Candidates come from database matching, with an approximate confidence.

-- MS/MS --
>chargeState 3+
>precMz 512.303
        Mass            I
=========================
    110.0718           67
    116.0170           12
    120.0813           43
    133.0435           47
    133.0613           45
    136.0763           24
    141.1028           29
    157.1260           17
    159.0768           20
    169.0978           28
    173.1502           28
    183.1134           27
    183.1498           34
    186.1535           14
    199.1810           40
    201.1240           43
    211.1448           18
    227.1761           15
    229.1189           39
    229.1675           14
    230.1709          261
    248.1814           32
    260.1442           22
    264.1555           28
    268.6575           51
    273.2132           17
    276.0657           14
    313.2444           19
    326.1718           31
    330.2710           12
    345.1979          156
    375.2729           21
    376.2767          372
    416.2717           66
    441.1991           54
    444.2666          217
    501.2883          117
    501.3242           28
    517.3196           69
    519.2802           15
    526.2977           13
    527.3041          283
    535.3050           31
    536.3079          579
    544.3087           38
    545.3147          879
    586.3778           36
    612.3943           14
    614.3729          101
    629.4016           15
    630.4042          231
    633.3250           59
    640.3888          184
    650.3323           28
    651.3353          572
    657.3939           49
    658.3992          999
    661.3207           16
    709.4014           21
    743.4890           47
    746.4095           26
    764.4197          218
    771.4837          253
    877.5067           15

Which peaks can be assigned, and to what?
y1 +K[TMT6plex] at 376.2767, y2 +C[Carbamidomethyl] at 536.3079, y2^2 at 268.6575, y3 +D at 651.3353, y3^2 at 326.1718, y4 +L at 764.4197, y5 +I at 877.5067, b1 +[TMT6plex]-N[Deamidated] at 345.1979, b2 +V at 444.2666, b3 +T at 545.3147, b4 +L at 658.3992, b5 +I at 771.4837, y2-NH3 at 519.2802, y2-NH3^2 at 260.1442, y3-H2O at 633.3250, y4-H2O at 746.4095, b3-H2O at 527.3041, b4-H2O at 640.3888, a2 at 416.2717, a3 at 517.3196, a4 at 630.4042, a5 at 743.4890, internal VT-H2O at 183.1134, internal LI-CO at 199.1810, internal VT at 201.1240, internal LI at 227.1761, internal LD at 229.1189, internal DC[Carbamidomethyl] at 276.0657, imm C(cam) at 133.0435, intact tag at 230.1709

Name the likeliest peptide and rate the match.
[TMT6plex]-N[Deamidated]VTLILDC[Carbamidomethyl]K[TMT6plex]
ID confidence: 0.99
Other contenders: none found

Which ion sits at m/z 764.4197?
m/z 764.4197 = y4; the last 4 residues (LDCK), charge 1+.

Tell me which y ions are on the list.
y1, y2, y3, y4 and y5.